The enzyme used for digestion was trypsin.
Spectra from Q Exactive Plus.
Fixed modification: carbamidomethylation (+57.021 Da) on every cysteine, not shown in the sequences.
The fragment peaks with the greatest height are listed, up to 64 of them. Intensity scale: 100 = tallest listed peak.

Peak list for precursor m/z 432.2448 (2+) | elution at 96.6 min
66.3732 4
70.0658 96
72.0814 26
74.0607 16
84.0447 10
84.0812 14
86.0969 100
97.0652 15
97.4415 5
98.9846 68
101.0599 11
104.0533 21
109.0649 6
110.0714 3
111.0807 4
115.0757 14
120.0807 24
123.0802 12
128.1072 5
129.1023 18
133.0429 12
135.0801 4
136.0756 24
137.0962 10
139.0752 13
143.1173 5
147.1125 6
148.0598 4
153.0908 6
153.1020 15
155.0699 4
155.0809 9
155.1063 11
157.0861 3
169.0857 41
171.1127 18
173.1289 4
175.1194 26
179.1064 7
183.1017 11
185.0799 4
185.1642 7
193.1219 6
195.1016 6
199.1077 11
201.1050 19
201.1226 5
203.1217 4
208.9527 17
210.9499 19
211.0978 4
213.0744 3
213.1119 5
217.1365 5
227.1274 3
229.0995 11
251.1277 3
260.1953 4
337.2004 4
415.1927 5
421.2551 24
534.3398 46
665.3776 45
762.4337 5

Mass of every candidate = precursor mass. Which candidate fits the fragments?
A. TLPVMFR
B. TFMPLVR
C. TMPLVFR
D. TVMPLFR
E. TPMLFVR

The answer is TPMLFVR, option E.

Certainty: confident, 99%
Peak identities: imm P (70.0658) | imm V (72.0814) | a1 (74.0607) | imm L/I (86.0969) | imm M (104.0533) | imm F (120.0807) | a2 (171.1127) | y1 (175.1194) | b2 (199.1077) | int. PM-CO (201.1050) | int. PM (229.0995) | y3 (421.2551) | y4 (534.3398) | y5 (665.3776) | y6 (762.4337)